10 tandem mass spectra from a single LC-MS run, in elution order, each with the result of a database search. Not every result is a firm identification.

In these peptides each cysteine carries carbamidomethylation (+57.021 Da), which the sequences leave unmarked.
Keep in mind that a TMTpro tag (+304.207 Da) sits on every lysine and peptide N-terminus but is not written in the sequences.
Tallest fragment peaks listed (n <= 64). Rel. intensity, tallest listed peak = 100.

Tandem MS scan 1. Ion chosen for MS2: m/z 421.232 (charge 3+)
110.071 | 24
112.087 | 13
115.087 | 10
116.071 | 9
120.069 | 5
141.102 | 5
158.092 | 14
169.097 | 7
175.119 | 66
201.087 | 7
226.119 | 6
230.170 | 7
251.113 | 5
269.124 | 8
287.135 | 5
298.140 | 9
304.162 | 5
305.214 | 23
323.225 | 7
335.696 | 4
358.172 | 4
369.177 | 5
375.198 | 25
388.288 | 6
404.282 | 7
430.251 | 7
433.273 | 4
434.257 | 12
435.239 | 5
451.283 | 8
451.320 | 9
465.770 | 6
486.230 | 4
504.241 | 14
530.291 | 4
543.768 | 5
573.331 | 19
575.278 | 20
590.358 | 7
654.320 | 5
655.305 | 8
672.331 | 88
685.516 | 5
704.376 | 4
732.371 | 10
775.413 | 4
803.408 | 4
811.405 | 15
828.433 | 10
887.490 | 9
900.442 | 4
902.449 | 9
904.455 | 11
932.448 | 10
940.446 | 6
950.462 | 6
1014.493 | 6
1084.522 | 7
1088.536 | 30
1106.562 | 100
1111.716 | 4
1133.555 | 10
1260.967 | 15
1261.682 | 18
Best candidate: ERPAEAER, firm, 99%
Modifications: only the fixed ones
From protein: Guanine nucleotide exchange factor VAV2 (Vav2, Q60992)
Protein's organism: Mus musculus
Fragment matches:
* 112.087 = imm(R-NH3)
* 141.102 = PA-CO internal
* 158.092 = y1-NH3
* 169.097 = PA internal
* 175.119 = y1
* 201.087 = AE internal
* 287.135 = y2-NH3
* 298.140 = PAE internal
* 304.162 = y2
* 305.214 = tag ion
* 335.696 = b3-NH3++
* 358.172 = y3-NH3
* 369.177 = PAEA internal
* 375.198 = y3
* 434.257 = b1
* 435.239 = b5-H2O++
* 486.230 = y4-H2O
* 504.241 = y4
* 573.331 = b2-NH3
* 575.278 = y5
* 590.358 = b2
* 654.320 = y6-H2O
* 655.305 = y6-NH3
* 672.331 = y6
* 811.405 = y7-NH3
* 828.433 = y7
* 887.490 = b5
* 1261.682 = parent

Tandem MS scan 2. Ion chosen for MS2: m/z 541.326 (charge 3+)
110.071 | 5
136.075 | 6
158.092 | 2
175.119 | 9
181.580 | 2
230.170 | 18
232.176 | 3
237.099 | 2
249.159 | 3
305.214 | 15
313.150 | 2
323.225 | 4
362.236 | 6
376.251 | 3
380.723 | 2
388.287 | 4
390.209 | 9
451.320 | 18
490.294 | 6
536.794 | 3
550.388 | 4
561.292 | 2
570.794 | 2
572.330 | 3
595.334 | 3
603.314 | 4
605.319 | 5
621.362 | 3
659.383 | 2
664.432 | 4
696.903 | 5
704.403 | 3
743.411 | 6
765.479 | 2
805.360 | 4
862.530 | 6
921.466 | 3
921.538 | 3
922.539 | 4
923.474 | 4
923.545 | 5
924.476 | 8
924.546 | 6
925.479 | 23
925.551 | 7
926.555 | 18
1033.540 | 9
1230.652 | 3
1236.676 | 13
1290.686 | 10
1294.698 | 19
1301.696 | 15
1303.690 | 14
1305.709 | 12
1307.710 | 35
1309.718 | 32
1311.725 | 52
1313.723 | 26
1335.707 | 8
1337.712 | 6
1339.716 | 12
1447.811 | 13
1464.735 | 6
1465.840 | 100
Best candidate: GQNRPTNVK, good, 90%
Modifications: only the fixed ones
From protein: Protein LSM14 homolog B (Lsm14b, Q8CGC4)
Protein's organism: Mus musculus
Fragment matches:
* 305.214 = tag ion
* 362.236 = b1
* 380.723 = b4++
* 451.320 = y1
* 490.294 = b2
* 536.794 = b7++
* 550.388 = y2
* 664.432 = y3
* 743.411 = b4-NH3
* 765.479 = y4
* 862.530 = y5

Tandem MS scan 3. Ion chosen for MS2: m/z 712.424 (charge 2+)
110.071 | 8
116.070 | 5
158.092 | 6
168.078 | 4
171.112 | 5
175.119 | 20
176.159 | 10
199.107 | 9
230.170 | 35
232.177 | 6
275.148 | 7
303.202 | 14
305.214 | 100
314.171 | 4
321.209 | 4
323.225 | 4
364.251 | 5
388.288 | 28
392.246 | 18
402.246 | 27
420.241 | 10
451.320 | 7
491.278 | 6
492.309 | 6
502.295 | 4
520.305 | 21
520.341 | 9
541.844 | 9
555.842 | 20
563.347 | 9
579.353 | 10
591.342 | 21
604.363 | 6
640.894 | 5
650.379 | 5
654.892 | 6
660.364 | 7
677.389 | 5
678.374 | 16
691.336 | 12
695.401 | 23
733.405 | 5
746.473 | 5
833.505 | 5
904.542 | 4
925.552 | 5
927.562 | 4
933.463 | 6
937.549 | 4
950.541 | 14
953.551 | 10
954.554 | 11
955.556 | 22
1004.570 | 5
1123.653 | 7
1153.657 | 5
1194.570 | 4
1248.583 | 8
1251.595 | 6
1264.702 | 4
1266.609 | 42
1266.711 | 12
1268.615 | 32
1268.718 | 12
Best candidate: SQASKPTP, firm, 99%
Modifications: only the fixed ones
From protein: Transport and Golgi organization protein 1 homolog (Mia3, Q8BI84)
Protein's organism: Mus musculus
Fragment matches:
* 116.070 = y1
* 199.107 = y2-H2O
* 305.214 = tag ion
* 314.171 = y3
* 364.251 = a1
* 392.246 = b1
* 492.309 = a2
* 502.295 = b2-H2O
* 520.305 = b2
* 555.842 = b5++
* 563.347 = a3
* 591.342 = b3
* 604.363 = b6++
* 650.379 = a4
* 654.892 = b7++
* 660.364 = b4-H2O
* 678.374 = b4
* 746.473 = y4
* 833.505 = y5
* 904.542 = y6
Likely also present: GELESSDQVR [z=2] - y1 175.119, y3 402.246, b2 491.278, y6 691.336, b4 733.405, y8 933.463

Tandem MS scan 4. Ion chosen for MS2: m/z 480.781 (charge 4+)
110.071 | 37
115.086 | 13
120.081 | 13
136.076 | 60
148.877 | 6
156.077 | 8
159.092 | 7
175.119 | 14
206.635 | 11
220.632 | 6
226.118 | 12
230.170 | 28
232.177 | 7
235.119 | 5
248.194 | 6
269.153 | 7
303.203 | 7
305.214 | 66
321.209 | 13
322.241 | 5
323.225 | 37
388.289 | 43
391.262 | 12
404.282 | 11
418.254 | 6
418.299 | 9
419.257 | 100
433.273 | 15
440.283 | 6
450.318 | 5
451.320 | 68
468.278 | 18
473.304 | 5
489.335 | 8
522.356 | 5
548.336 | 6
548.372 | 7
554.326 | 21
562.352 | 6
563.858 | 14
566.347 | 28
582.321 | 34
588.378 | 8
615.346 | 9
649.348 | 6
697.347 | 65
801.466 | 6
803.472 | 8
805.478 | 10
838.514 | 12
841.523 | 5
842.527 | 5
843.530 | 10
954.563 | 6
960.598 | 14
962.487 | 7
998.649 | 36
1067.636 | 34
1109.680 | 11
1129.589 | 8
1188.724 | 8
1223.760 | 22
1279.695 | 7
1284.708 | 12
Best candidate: NYDPQKDK, firm, 99%
Modifications: only the fixed ones
From protein: Large ribosomal subunit protein uL1 (Rpl10a, P53026)
Protein's organism: Mus musculus
Fragment matches:
* 136.076 = imm(Y)
* 226.118 = PQ internal
* 305.214 = tag ion
* 391.262 = a1
* 419.257 = b1
* 451.320 = y1
* 548.336 = y2-H2O
* 554.326 = a2
* 563.858 = y4++
* 566.347 = y2
* 582.321 = b2
* 697.347 = b3
* 998.649 = y3
* 1109.680 = y4-NH3
* 1223.760 = y5

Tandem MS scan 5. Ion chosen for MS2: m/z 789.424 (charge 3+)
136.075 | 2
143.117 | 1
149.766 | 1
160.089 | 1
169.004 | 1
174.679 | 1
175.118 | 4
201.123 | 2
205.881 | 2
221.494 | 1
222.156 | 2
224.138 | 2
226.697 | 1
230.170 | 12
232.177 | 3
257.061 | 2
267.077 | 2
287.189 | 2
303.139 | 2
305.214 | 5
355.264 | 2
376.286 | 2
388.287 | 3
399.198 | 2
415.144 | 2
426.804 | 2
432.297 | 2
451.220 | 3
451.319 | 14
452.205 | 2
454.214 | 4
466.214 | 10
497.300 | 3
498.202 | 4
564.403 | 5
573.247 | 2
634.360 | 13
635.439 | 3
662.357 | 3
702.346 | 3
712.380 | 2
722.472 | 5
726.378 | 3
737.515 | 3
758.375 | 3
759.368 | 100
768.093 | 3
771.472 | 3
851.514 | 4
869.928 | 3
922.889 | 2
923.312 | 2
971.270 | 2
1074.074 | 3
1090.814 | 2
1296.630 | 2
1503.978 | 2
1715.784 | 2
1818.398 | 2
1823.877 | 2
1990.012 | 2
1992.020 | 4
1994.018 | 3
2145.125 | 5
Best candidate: KM(ox)EEEEDESALK, good, 90%
Modifications: oxidation on M2
From protein: DNA replication licensing factor MCM6 (Mcm6, P97311)
Protein's organism: Mus musculus
Fragment matches:
* 305.214 = tag ion
* 451.319 = y1
* 564.403 = y2
* 635.439 = y3
* 722.472 = y4
* 737.515 = b1
* 758.375 = b7++
* 768.093 = parent-CH4SO+++
* 851.514 = y5

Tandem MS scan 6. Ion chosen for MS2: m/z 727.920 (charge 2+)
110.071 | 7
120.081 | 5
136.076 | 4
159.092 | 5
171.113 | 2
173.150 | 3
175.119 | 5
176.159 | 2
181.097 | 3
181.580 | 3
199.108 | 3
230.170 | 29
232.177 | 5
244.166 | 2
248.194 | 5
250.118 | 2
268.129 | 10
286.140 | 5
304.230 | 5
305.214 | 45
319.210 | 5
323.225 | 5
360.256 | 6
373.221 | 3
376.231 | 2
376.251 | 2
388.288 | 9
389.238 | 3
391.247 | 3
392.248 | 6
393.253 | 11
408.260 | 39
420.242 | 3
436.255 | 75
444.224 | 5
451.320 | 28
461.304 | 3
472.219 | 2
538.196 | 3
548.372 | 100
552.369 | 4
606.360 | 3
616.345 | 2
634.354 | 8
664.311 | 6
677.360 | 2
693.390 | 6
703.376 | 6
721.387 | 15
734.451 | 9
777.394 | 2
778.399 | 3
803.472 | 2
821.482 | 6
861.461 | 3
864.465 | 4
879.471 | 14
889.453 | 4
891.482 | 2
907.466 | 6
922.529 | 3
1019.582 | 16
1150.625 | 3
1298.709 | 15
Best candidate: MPTSWPK, firm, 99%
Modifications: only the fixed ones
From protein: Lipase maturation factor 2 (Lmf2, Q8C3X8)
Protein's organism: Mus musculus
Fragment matches:
* 159.092 = imm(W)
* 171.113 = PT-CO internal
* 181.097 = PT-H2O internal
* 199.108 = PT internal
* 268.129 = PTS-H2O internal
* 286.140 = PTS internal
* 305.214 = tag ion
* 408.260 = a1
* 436.255 = b1
* 451.320 = y1
* 472.219 = PTSW internal
* 548.372 = y2
* 606.360 = a3
* 616.345 = b3-H2O
* 634.354 = b3
* 693.390 = a4
* 703.376 = b4-H2O
* 721.387 = b4
* 734.451 = y3
* 803.472 = y4-H2O
* 821.482 = y4
* 879.471 = a5
* 889.453 = b5-H2O
* 907.466 = b5
* 922.529 = y5
* 1019.582 = y6

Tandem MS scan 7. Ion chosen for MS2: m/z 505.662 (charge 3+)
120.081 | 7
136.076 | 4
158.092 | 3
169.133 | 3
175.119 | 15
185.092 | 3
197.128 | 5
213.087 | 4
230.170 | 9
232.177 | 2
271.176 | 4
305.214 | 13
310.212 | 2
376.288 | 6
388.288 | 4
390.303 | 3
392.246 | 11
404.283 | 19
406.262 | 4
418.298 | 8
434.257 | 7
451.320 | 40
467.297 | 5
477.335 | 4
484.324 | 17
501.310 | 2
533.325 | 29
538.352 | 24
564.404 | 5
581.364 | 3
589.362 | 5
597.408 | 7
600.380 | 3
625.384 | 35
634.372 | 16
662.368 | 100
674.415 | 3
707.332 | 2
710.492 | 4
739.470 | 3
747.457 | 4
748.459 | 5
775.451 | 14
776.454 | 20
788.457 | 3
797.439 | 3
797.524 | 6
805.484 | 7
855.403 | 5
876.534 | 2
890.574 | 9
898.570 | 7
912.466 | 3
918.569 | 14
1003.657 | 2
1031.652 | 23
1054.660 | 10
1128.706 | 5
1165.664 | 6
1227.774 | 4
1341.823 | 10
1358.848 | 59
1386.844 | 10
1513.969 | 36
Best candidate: RGVTSILPVLR, firm, 99%
Modifications: only the fixed ones
From protein: Stalled ribosome sensor GCN1 (Gcn1, E9PVA8)
Protein's organism: Mus musculus
Fragment matches:
* 158.092 = y1-NH3
* 175.119 = y1
* 271.176 = y2-NH3
* 305.214 = tag ion
* 467.297 = y4-NH3
* 484.324 = y4
* 501.310 = b2-NH3
* 597.408 = y5
* 600.380 = b3-NH3
* 710.492 = y6
* 788.457 = b5-NH3
* 797.524 = y7
* 805.484 = b5
* 890.574 = a6
* 898.570 = y8
* 918.569 = b6
* 1003.657 = a7
* 1031.652 = b7
* 1054.660 = y10
* 1128.706 = b8
* 1227.774 = b9

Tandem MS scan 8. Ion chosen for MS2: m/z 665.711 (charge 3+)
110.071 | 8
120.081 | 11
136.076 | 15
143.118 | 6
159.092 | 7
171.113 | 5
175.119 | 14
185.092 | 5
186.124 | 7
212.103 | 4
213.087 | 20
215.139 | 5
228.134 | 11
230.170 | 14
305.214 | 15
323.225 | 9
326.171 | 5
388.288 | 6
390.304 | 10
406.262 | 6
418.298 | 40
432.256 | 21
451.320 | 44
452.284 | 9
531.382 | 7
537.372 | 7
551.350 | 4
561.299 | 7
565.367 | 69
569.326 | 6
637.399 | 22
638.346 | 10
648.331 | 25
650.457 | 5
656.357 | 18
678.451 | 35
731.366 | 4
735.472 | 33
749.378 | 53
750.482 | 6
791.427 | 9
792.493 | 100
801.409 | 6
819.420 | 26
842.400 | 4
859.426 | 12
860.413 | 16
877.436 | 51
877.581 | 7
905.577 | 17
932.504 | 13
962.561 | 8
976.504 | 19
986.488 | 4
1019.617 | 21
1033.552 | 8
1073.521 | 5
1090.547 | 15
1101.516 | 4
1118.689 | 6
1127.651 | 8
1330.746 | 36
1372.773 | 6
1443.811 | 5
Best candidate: LFIGGLNVQTSESGLR, firm, 99%
Modifications: only the fixed ones
From protein: Heterogeneous nuclear ribonucleoprotein A0 (Hnrnpa0, Q9CX86)
Protein's organism: Mus musculus
Fragment matches:
* 120.081 = imm(F)
* 143.118 = IG-CO internal
* 171.113 = IG internal
* 175.119 = y1
* 228.134 = LN internal
* 305.214 = tag ion
* 390.304 = a1
* 418.298 = b1
* 432.256 = y4
* 537.372 = a2
* 561.299 = y5
* 565.367 = b2
* 648.331 = y6
* 650.457 = a3
* 678.451 = b3
* 731.366 = y7-H2O
* 735.472 = b4
* 749.378 = y7
* 792.493 = b5
* 859.426 = y8-H2O
* 860.413 = y8-NH3
* 877.436 = y8
* 877.581 = a6
* 905.577 = b6
* 976.504 = y9
* 1019.617 = b7
* 1073.521 = y10-NH3
* 1090.547 = y10
* 1118.689 = b8

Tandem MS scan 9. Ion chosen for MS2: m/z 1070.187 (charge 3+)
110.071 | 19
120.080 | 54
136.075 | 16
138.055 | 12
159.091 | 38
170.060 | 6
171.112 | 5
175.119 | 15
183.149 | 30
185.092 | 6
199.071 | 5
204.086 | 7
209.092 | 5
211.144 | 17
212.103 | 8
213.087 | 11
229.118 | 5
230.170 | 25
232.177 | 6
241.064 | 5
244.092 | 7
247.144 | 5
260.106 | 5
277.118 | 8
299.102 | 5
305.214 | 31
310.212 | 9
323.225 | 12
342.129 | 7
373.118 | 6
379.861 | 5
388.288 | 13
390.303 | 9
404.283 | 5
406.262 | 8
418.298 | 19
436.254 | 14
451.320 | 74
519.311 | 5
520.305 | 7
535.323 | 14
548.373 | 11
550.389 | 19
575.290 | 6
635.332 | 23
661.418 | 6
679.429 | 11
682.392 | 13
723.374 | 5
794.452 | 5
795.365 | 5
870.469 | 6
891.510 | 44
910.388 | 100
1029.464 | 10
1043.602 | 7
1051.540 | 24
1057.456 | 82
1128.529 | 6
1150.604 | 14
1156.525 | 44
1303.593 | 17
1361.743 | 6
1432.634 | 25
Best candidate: TNDCDFVFEWETPIVCPDEVK, firm, 99%
Modifications: only the fixed ones
From protein: Cation-independent mannose-6-phosphate receptor (Igf2r, Q07113)
Protein's organism: Mus musculus
Fragment matches:
* 120.080 = imm(F)
* 159.091 = imm(W)
* 183.149 = PI-CO internal
* 185.092 = PD-CO internal
* 211.144 = PI internal
* 213.087 = PD internal
* 229.118 = EV internal
* 247.144 = FV internal
* 260.106 = VC internal
* 277.118 = FE internal
* 305.214 = tag ion
* 310.212 = PIV internal
* 342.129 = PDE internal
* 373.118 = CPD internal
* 406.262 = b1
* 451.320 = y1
* 520.305 = b2
* 550.389 = y2
* 635.332 = b3
* 661.418 = y3-H2O
* 679.429 = y3
* 794.452 = y4
* 795.365 = b4
* 891.510 = y5
* 910.388 = b5
* 1029.464 = a6
* 1051.540 = y6
* 1057.456 = b6
* 1128.529 = a7
* 1150.604 = y7
* 1156.525 = b7
* 1303.593 = b8
* 1432.634 = b9

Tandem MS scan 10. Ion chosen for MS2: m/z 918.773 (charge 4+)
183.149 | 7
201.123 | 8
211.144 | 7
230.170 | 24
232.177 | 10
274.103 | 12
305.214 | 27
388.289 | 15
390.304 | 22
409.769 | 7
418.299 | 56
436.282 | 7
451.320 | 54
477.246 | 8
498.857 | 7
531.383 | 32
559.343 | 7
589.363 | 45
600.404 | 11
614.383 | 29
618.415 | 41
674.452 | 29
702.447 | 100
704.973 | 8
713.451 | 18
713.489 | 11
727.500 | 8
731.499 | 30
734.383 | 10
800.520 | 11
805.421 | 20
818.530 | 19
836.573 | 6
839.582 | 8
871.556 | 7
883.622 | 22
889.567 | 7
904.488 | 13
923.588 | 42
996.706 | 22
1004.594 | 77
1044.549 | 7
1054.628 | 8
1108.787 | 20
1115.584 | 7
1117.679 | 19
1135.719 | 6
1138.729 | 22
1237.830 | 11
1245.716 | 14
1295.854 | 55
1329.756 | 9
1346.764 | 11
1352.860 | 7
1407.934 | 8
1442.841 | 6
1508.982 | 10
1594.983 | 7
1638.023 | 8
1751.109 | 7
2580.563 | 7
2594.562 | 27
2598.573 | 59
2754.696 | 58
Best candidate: GLGGIPPPGQSGLAVASALVDISQQMPIVYK, tentative, 60%
Fragment matches:
* 305.214 = tag ion
* 451.320 = y1
* 477.246 = PPPGQ internal
* 589.363 = b4
* 614.383 = y2
* 674.452 = a5
* 702.447 = b5
* 713.451 = y3
* 923.588 = y5
* 1054.628 = y6

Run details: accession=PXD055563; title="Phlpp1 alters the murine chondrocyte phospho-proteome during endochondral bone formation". Organism of origin: Mus musculus. Experimental condition: material: chondrocytes; extract: total protein (unenriched); fraction: 07. The protease used was trypsin. Spectra from Orbitrap Fusion Lumos.